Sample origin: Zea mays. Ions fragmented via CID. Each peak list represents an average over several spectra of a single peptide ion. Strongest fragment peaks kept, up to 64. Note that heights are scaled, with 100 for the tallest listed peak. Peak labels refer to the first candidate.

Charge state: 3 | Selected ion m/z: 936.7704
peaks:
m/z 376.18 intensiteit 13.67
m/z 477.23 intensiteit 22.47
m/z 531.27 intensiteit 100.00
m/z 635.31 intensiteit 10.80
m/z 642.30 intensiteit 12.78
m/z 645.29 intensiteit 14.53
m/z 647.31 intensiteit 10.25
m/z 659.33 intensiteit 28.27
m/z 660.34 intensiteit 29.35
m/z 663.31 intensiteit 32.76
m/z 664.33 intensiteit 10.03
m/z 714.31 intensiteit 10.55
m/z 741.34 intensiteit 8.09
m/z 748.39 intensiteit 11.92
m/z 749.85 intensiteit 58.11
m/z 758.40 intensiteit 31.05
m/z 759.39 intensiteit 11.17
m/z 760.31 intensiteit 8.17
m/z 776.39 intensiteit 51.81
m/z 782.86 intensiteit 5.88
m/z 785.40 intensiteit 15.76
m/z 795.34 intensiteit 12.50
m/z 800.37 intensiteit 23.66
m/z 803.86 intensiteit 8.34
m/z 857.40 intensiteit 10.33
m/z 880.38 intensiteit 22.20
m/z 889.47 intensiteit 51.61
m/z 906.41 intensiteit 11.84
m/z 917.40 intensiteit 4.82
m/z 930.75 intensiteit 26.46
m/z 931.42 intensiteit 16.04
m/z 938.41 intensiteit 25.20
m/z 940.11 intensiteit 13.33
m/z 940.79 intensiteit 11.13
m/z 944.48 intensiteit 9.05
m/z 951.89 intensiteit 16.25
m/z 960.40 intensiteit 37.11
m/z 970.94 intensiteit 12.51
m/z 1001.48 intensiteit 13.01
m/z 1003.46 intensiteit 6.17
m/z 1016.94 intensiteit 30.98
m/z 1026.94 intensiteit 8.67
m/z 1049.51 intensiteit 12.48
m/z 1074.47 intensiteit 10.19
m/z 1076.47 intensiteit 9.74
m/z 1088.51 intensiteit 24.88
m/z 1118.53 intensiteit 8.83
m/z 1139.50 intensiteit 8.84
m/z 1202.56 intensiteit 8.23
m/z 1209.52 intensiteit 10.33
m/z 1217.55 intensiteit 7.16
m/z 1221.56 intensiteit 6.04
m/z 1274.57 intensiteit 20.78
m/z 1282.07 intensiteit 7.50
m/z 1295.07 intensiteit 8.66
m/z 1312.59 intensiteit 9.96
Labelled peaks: b3 = 376.18; b4 = 477.23; y5 = 531.27; a5 = 635.31; y6-NH3 = 642.30; b5-H2O = 645.29; y6 = 659.33; b5 = 663.31; y14-NH3^2 = 741.34; a6 = 748.39; y14^2 = 749.85; y7 = 758.40; y7 isotope = 759.39; b6 = 776.39; y15^2 = 800.37; y16^2 = 880.38; b7 = 889.47; precursor-H2O^3 = 930.75; y17-NH3^2 = 951.89; y17^2 = 960.40; y9 = 1001.48; y18^2 = 1016.94; b8 = 1049.51; y10 = 1088.51; y11 = 1202.56; b9 = 1209.52
First choice: FVETWILC[+57.0215]C[+57.0215]TPQANSDQVQPTEGK (0.99)
Molecular formula: C121H186N32O41S2 | Bond coverage: 14 of 23 | Stretches of unproven order: F1-E3, P11-A13, D16-Q17, P20-K24